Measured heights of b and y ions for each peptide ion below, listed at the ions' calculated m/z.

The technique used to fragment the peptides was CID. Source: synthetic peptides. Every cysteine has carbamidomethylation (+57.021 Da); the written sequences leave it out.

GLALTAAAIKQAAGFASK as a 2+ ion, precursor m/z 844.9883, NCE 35
[
x:242.150 | I:0.018 | ann:b3
x:305.182 | I:0.126 | ann:y3
x:355.234 | I:0.032 | ann:b4
x:452.250 | I:0.098 | ann:y4
x:454.253 | I:0.020 | ann:y9++
x:456.282 | I:0.078 | ann:b5
x:509.272 | I:0.400 | ann:y5
x:510.795 | I:0.101 | ann:y10++
x:527.319 | I:0.070 | ann:b6
x:546.314 | I:0.015 | ann:y11++
x:555.338 | I:0.026 | ann:b12++
x:580.309 | I:0.491 | ann:y6
x:581.833 | I:0.065 | ann:y12++
x:590.856 | I:0.045 | ann:b13++
x:598.356 | I:0.121 | ann:b7
x:617.351 | I:0.047 | ann:y13++
x:619.367 | I:0.055 | ann:b14++
x:651.346 | I:0.709 | ann:y7
x:667.875 | I:0.337 | ann:y14++
x:669.393 | I:0.346 | ann:b8
x:692.901 | I:0.019 | ann:b15++
x:724.417 | I:0.209 | ann:y15++
x:728.420 | I:0.032 | ann:b16++
x:759.936 | I:0.219 | ann:y16++
x:771.936 | I:0.059 | ann:b17++
x:779.405 | I:0.469 | ann:y8
x:782.477 | I:0.214 | ann:b9
x:816.478 | I:0.271 | ann:y17++
x:907.500 | I:1.000 | ann:y9
x:910.572 | I:0.016 | ann:b10
x:1020.584 | I:0.742 | ann:y10
x:1038.631 | I:0.159 | ann:b11
x:1091.621 | I:0.874 | ann:y11
x:1109.668 | I:0.170 | ann:b12
x:1162.658 | I:0.839 | ann:y12
x:1180.705 | I:0.223 | ann:b13
x:1233.695 | I:0.538 | ann:y13
x:1237.726 | I:0.064 | ann:b14
x:1334.743 | I:0.401 | ann:y14
x:1384.795 | I:0.162 | ann:b15
x:1447.827 | I:0.034 | ann:y15
x:1455.832 | I:0.257 | ann:b16
x:1518.864 | I:0.008 | ann:y16
x:1542.864 | I:0.095 | ann:b17
]

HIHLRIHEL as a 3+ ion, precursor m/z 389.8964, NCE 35
[
x:132.102 | I:0.166 | ann:y1
x:194.608 | I:0.004 | ann:b3++
x:251.150 | I:0.178 | ann:b2
x:256.147 | I:0.001 | ann:y4++
x:261.145 | I:0.049 | ann:y2
x:329.201 | I:0.067 | ann:b5++
x:334.198 | I:0.009 | ann:y5++
x:385.743 | I:0.006 | ann:b6++
x:388.209 | I:0.001 | ann:b3
x:398.203 | I:0.016 | ann:y3
x:454.272 | I:1.000 | ann:b7++
x:459.269 | I:0.266 | ann:y7++
x:501.293 | I:0.019 | ann:b4
x:511.287 | I:0.073 | ann:y4
x:515.811 | I:0.257 | ann:y8++
x:518.794 | I:0.491 | ann:b8++
x:657.394 | I:0.076 | ann:b5
x:667.389 | I:0.013 | ann:y5
x:770.478 | I:0.030 | ann:b6
x:780.473 | I:0.013 | ann:y6
x:917.532 | I:0.002 | ann:y7
]

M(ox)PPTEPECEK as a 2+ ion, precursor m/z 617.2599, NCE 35
[
x:245.095 | I:0.044 | ann:b2
x:276.155 | I:0.008 | ann:y2
x:331.644 | I:0.003 | ann:y5++
x:342.148 | I:0.009 | ann:b3
x:436.186 | I:0.035 | ann:y3
x:443.196 | I:0.019 | ann:b4
x:495.216 | I:1.000 | ann:y8++
x:543.742 | I:0.154 | ann:y9++
x:565.229 | I:0.006 | ann:y4
x:572.238 | I:0.130 | ann:b5
x:662.281 | I:0.369 | ann:y5
x:669.291 | I:0.001 | ann:b6
x:791.324 | I:0.082 | ann:y6
x:798.334 | I:0.019 | ann:b7
x:892.372 | I:0.075 | ann:y7
x:958.365 | I:0.009 | ann:b8
x:989.424 | I:0.460 | ann:y8
x:1086.477 | I:0.036 | ann:y9
x:1087.407 | I:0.034 | ann:b9
]

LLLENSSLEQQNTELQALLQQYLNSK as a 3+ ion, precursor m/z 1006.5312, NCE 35
[
x:340.259 | I:0.044 | ann:b3
x:348.188 | I:0.401 | ann:y3
x:440.730 | I:0.024 | ann:y7++
x:461.272 | I:0.292 | ann:y4
x:469.302 | I:0.090 | ann:b4
x:497.272 | I:0.060 | ann:y8++
x:583.345 | I:0.159 | ann:b5
x:589.332 | I:0.090 | ann:y10++
x:624.335 | I:0.670 | ann:y5
x:653.362 | I:0.107 | ann:y11++
x:670.377 | I:0.125 | ann:b6
x:752.394 | I:0.559 | ann:y6
x:757.409 | I:0.203 | ann:b7
x:774.425 | I:0.124 | ann:y13++
x:824.949 | I:0.147 | ann:y14++
x:870.493 | I:0.344 | ann:b8
x:880.452 | I:1.000 | ann:y7
x:993.536 | I:0.598 | ann:y8
x:999.536 | I:0.025 | ann:b9
x:1074.550 | I:0.100 | ann:y18++
x:1106.620 | I:0.617 | ann:y9
x:1127.594 | I:0.242 | ann:b10
x:1131.092 | I:0.087 | ann:y19++
x:1174.608 | I:0.117 | ann:y20++
x:1177.658 | I:0.325 | ann:y10
x:1255.653 | I:0.190 | ann:b11
x:1275.146 | I:0.118 | ann:y22++
x:1305.716 | I:0.305 | ann:y11
x:1339.667 | I:0.139 | ann:y23++
x:1369.696 | I:0.128 | ann:b12
x:1418.800 | I:0.130 | ann:y12
x:1452.751 | I:0.084 | ann:y25++
x:1470.743 | I:0.129 | ann:b13
x:1547.843 | I:0.079 | ann:y13
x:1599.786 | I:0.230 | ann:b14
x:1648.891 | I:0.048 | ann:y14
x:1712.870 | I:0.089 | ann:b15
x:1762.933 | I:0.020 | ann:y15
x:1840.929 | I:0.075 | ann:b16
x:1911.966 | I:0.047 | ann:b17
]

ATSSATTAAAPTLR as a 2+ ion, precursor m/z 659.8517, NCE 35
[
x:260.124 | I:0.001 | ann:b3
x:288.203 | I:0.004 | ann:y2
x:347.156 | I:0.008 | ann:b4
x:389.251 | I:0.010 | ann:y3
x:418.193 | I:0.033 | ann:b5
x:451.259 | I:0.002 | ann:y9++
x:486.303 | I:1.000 | ann:y4
x:486.777 | I:1.000 | ann:y10++
x:519.241 | I:0.047 | ann:b6
x:530.293 | I:0.002 | ann:y11++
x:557.341 | I:0.548 | ann:y5
x:573.809 | I:0.036 | ann:y12++
x:620.289 | I:0.079 | ann:b7
x:624.333 | I:0.008 | ann:y13++
x:628.378 | I:0.568 | ann:y6
x:691.326 | I:0.128 | ann:b8
x:699.415 | I:0.266 | ann:y7
x:762.363 | I:0.192 | ann:b9
x:800.462 | I:0.150 | ann:y8
x:833.400 | I:0.402 | ann:b10
x:901.510 | I:0.212 | ann:y9
x:930.453 | I:0.003 | ann:b11
x:972.547 | I:0.031 | ann:y10
x:1031.500 | I:0.004 | ann:b12
x:1059.579 | I:0.016 | ann:y11
x:1144.584 | I:0.012 | ann:b13
x:1146.611 | I:0.010 | ann:y12
]

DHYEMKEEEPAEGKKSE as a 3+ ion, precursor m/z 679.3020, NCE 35
[
x:235.092 | I:0.077 | ann:y2
x:246.145 | I:0.009 | ann:y4++
x:253.093 | I:0.212 | ann:b2
x:273.103 | I:0.005 | ann:b4++
x:339.177 | I:0.012 | ann:y6++
x:363.187 | I:0.063 | ann:y3
x:416.156 | I:0.123 | ann:b3
x:423.222 | I:0.332 | ann:y8++
x:467.192 | I:0.015 | ann:b7++
x:487.743 | I:0.045 | ann:y9++
x:491.282 | I:0.036 | ann:y4
x:531.714 | I:0.052 | ann:b8++
x:545.199 | I:0.101 | ann:b4
x:548.304 | I:0.226 | ann:y5
x:552.264 | I:0.069 | ann:y10++
x:596.235 | I:0.271 | ann:b9++
x:616.786 | I:0.081 | ann:y11++
x:644.761 | I:0.036 | ann:b10++
x:676.240 | I:0.002 | ann:b5
x:744.801 | I:0.110 | ann:b12++
x:746.353 | I:0.124 | ann:y13++
x:748.384 | I:0.093 | ann:y7
x:773.312 | I:0.018 | ann:b13++
x:804.334 | I:0.048 | ann:b6
x:810.875 | I:0.265 | ann:y14++
x:837.359 | I:0.063 | ann:b14++
x:845.436 | I:0.441 | ann:y8
x:892.406 | I:1.000 | ann:y15++
x:901.407 | I:0.121 | ann:b15++
x:933.377 | I:0.044 | ann:b7
x:944.923 | I:0.069 | ann:b16++
x:960.936 | I:0.012 | ann:y16++
x:974.479 | I:0.039 | ann:y9
x:1062.420 | I:0.058 | ann:b8
x:1103.521 | I:0.021 | ann:y10
x:1191.462 | I:0.149 | ann:b9
x:1232.564 | I:0.021 | ann:y11
x:1288.515 | I:0.002 | ann:b10
x:1359.552 | I:0.002 | ann:b11
x:1360.659 | I:0.003 | ann:y12
x:1488.595 | I:0.004 | ann:b12
x:1491.700 | I:0.001 | ann:y13
x:1545.616 | I:0.001 | ann:b13
x:1673.711 | I:0.001 | ann:b14
]